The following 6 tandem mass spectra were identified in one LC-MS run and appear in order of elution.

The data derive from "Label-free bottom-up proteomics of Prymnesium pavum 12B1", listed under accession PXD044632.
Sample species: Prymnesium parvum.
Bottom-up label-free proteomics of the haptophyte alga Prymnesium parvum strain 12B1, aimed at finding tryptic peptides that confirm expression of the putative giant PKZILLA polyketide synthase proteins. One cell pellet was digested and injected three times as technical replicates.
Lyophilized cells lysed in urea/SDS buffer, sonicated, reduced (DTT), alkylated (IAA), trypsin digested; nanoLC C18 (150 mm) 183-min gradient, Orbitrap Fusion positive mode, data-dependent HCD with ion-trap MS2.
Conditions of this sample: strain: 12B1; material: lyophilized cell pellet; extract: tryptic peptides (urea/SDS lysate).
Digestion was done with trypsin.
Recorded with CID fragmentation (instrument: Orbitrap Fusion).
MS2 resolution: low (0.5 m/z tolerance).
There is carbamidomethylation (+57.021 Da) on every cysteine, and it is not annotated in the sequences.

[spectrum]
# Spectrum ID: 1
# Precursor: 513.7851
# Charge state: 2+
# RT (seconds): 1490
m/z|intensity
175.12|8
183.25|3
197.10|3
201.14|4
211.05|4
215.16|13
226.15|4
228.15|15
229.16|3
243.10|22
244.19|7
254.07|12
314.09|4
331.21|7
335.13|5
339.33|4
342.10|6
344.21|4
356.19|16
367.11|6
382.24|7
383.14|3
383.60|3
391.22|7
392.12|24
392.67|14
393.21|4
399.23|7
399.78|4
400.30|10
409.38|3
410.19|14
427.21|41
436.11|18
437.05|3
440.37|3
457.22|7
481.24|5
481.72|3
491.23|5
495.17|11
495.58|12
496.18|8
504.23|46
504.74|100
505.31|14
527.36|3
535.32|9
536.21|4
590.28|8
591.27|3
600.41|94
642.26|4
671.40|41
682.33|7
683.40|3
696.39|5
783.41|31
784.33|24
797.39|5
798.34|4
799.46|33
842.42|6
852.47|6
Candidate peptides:
1. LNQAPTAGVR [0.99]
Intensity explained: 51%
Bond coverage: 6 of 9
Organism: Prymnesium parvum
Measured neutral mass: 1025.556 Da
Fragment assignments:
mz,ion
175.12,y1
211.05,b2-NH3
228.15,b2
331.21,y3
339.33,b3-NH3
356.19,b3
399.23,a4
400.30,y8++
410.19,b4-NH3
427.21,b4
457.22,y9++
504.74,precursor-H2O++
600.41,y6
671.40,y7
696.39,b7
799.46,y8
852.47,b9

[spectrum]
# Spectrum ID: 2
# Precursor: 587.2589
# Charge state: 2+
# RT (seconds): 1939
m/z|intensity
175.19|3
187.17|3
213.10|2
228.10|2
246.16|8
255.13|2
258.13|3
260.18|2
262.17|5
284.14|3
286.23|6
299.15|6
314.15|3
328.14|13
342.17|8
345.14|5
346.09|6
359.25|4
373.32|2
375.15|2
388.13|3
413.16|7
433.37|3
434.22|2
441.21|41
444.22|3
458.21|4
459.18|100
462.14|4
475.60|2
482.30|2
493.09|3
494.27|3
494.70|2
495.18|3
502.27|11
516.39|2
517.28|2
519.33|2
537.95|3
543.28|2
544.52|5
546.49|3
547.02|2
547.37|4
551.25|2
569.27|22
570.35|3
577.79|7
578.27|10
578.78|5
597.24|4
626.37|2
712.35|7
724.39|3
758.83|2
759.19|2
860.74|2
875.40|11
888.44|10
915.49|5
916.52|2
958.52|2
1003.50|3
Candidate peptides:
1. VAQYDDGYSR [0.90]
Intensity explained: 17%
Bond coverage: 7 of 9
Organism: Prymnesium parvum
Measured neutral mass: 1172.503 Da
Fragment assignments:
mz,ion
175.19,y1
262.17,y2
299.15,b3
444.22,b4-H2O
462.14,b4
482.30,y4
502.27,y8++
578.27,precursor-H2O++
597.24,y5
712.35,y6
875.40,y7
1003.50,y8

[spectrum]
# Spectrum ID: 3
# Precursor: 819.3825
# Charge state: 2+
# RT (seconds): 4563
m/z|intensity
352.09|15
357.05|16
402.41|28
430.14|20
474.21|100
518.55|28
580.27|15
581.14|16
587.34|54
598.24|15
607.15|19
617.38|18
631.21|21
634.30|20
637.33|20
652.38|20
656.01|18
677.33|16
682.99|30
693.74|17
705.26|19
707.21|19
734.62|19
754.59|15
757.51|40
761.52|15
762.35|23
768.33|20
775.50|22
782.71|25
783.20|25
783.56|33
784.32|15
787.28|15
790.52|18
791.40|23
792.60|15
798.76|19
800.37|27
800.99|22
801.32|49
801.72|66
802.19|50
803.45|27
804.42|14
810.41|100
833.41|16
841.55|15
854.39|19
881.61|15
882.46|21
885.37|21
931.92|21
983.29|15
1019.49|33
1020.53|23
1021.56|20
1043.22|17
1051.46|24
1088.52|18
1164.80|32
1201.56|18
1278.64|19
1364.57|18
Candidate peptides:
1. WSYSNDQGLIGGANR [0.99]
Intensity explained: 26%
Bond coverage: 7 of 14
Organism: Prymnesium parvum
Measured neutral mass: 1636.750 Da
Fragment assignments:
mz,ion
474.21,y5
587.34,y6
682.99,y13++
757.51,y8
810.41,precursor-H2O++
885.37,y9
1051.46,b9
1201.56,y12
1278.64,b12
1364.57,y13

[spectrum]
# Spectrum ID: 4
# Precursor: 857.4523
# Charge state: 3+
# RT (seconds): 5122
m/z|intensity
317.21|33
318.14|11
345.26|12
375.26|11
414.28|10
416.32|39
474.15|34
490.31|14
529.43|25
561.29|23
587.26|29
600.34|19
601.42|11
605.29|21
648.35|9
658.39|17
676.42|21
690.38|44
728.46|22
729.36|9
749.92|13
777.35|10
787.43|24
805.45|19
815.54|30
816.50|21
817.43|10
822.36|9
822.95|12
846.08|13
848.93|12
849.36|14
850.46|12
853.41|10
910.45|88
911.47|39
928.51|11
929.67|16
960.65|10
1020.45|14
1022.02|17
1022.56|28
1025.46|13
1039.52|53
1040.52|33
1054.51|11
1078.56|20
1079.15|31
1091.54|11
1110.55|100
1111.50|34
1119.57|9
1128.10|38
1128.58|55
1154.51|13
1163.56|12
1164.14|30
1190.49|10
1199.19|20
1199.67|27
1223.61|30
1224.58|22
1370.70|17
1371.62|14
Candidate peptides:
1. AFVESNPDAKPQSTVALSQALVAAR [0.90]
Intensity explained: 21%
Bond coverage: 8 of 24
Organism: Prymnesium parvum
Measured neutral mass: 2569.335 Da
Fragment assignments:
mz,ion
317.21,y3
416.32,y4
529.43,y5
600.34,y6 or y12++
648.35,b6
728.46,y7
729.36,y7 M+1
815.54,y8
928.51,y9
1078.56,b21++
1128.58,a11
1199.67,y12

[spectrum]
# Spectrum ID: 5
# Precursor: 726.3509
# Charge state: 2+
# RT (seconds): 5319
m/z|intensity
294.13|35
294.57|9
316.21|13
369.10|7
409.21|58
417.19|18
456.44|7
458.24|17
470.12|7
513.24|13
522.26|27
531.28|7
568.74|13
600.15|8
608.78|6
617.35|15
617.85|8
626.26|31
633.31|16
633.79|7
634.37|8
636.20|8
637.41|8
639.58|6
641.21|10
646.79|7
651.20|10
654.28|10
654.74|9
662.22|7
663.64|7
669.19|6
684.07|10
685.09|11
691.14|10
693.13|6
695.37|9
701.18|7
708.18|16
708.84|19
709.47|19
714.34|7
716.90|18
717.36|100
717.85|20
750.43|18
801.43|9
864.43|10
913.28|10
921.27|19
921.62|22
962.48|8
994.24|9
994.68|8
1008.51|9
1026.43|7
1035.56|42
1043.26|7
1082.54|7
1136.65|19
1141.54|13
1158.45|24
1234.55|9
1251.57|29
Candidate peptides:
1. SLDTNGNDLLDFK [0.99]
Intensity explained: 53%
Bond coverage: 9 of 12
Organism: Prymnesium parvum
Measured neutral mass: 1450.687 Da
Fragment assignments:
mz,ion
294.13,y2
316.21,b3
409.21,y3
417.19,b4
513.24,b5-H2O
522.26,y4
531.28,b5
568.74,y10++
617.35,y5-H2O or y11-H2O++
626.26,y11++
717.36,precursor-H2O++
750.43,y6
864.43,y7
1026.43,b10-NH3
1035.56,y9
1136.65,y10
1141.54,b11-NH3
1158.45,b11
1234.55,y11-NH3
1251.57,y11

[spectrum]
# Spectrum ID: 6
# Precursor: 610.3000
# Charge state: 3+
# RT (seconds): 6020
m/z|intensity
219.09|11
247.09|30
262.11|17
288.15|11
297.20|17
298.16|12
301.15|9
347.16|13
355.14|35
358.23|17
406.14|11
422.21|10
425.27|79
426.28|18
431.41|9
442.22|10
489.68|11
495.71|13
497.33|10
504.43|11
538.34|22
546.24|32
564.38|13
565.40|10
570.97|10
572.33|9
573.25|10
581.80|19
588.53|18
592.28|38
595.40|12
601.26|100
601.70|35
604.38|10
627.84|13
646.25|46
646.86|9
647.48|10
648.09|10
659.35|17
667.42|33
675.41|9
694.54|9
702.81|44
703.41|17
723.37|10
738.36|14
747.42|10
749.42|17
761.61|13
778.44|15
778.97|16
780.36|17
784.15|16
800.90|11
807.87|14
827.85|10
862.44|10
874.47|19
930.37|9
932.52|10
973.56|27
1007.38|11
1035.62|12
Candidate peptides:
1. AVAMMSNTTAIAELYSR [0.90]
Intensity explained: 33%
Bond coverage: 7 of 16
Measured neutral mass: 1827.878 Da
Fragment assignments:
mz,ion
262.11,y2
355.14,b4-H2O
425.27,y3
426.28,y3 M+1
489.68,b10++
538.34,y4
546.24,b11++
581.80,b12++
646.25,b13++
667.42,y5
702.81,b14++
738.36,y6
827.85,b16++